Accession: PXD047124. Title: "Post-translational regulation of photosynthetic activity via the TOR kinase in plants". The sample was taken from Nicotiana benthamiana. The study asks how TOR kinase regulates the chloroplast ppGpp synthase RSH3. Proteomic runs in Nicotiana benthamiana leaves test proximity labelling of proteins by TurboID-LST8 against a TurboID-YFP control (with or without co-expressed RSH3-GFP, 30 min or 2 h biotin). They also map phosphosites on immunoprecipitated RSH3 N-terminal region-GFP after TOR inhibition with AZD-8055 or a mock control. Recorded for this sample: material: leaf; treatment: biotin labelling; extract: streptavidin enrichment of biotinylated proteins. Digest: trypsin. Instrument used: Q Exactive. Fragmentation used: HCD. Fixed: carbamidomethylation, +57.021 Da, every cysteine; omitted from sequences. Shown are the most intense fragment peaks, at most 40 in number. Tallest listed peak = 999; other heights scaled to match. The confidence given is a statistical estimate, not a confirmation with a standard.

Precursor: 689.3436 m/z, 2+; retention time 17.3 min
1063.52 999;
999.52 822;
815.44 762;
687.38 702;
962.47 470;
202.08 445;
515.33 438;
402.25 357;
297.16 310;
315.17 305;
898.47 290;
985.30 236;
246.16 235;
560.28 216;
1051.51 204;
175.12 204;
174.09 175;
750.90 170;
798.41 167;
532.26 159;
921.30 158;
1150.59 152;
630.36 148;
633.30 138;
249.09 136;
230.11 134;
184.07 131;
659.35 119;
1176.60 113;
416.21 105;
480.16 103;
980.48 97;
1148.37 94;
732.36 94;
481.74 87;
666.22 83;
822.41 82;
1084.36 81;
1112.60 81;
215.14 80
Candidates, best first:
1. NSITM(+15.99)QGDIGVAR, probability 0.99
Mods: oxidation on M5
Molecular formula: C55H96N18O21S
Bond coverage: 10 of 12
Residues whose order the peaks leave open: N1-S2, G10-V11
Marked peaks:
1063.52	y10
999.52	y10-CH4SO
815.44	y8
687.38	y7
962.47	y9
202.08	b2
515.33	y5
402.25	y4
297.16	b3-H2O
315.17	b3
898.47	y9-CH4SO
246.16	y2
175.12	y1
174.09	a2
798.41	y8-NH3
532.26	y10²⁺
630.36	y6
249.09	int(TM(+15.99))
184.07	b2-H2O
1176.60	y11
416.21	b4
481.74	y9²⁺
1112.60	y11-CH4SO
215.14	int(IT)